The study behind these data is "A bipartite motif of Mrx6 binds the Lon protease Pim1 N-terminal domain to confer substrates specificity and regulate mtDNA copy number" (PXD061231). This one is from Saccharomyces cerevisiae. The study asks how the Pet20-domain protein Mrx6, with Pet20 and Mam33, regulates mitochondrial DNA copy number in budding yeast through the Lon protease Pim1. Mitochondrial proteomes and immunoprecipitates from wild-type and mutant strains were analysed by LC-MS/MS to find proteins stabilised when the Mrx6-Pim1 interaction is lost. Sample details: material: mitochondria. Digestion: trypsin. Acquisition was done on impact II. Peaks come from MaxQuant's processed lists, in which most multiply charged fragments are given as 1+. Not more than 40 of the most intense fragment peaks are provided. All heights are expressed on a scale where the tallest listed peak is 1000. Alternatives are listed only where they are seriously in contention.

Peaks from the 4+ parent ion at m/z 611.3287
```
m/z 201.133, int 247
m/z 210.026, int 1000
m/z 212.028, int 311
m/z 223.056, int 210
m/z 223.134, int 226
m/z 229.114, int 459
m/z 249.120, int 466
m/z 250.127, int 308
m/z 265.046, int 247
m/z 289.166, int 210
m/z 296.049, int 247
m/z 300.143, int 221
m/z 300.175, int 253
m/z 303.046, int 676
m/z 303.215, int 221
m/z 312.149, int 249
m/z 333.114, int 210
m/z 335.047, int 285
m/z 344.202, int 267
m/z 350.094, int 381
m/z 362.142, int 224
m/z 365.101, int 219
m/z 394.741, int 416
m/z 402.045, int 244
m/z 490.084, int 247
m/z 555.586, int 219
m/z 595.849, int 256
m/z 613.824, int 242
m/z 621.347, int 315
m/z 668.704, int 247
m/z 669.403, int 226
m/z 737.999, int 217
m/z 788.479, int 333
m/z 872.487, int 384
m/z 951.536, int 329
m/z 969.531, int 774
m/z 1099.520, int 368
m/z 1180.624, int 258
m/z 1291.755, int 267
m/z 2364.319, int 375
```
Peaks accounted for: {"303.215": "y(2)", "788.479": "y(6)", "394.741": "y(6)++", "595.849": "y(10)++", "1291.755": "y(11)", "872.487": "y(7)-NH3"}
Proposed sequence: SGYLIPDYELTTLSTPLQFKR
How sure: 60%
Neutral mass: 2441.286 Da